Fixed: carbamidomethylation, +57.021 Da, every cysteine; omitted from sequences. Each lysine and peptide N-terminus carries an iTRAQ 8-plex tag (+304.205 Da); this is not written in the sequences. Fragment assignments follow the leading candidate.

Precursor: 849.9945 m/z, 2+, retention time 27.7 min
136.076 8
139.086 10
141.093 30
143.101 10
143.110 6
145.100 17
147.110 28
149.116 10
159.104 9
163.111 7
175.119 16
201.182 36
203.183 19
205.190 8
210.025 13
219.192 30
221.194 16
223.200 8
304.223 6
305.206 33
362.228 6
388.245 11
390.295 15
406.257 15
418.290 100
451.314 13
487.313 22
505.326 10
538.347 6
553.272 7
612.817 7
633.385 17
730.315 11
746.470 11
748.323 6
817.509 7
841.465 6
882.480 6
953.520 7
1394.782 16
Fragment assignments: 451.31 y1 +K, 538.35 y2 +S, 882.48 y5 +NET, 953.52 y6 +A, 406.26 b1 +T, 505.33 b2 +V, 633.39 b3 +Q, 746.47 b4 +L, 817.51 b5 +A, 487.31 b2-H2O
Matches:
#1 TVQLANETSK 99%
Modified residues: only the fixed ones
Molecular formula: C59[13C]14H127N19[15N]2O24
Calculated mass: 1697.9773 Da
Mass error: -1.7 ppm
Intensity explained: 19%
Bonds covered: 7 of 9
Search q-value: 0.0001
Source protein: Putative ribosome-binding protein 1-like isoform X11 (C7M84_012482, A0A423UA04)
Protein positions: 553-562
Protein's organism: Penaeus vannamei
Measured neutral mass: 1697.974 Da
Termini: one end was not made by the enzyme
Stretches of unproven order: N6-T8

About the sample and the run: Species of origin: Penaeus vannamei. Recorded for this sample: material: hepatopancreas; treatment: white spot syndrome virus infection; time: 12 h post infection. Proteins were cut into peptides with trypsin. MS instrument: Q Exactive HF.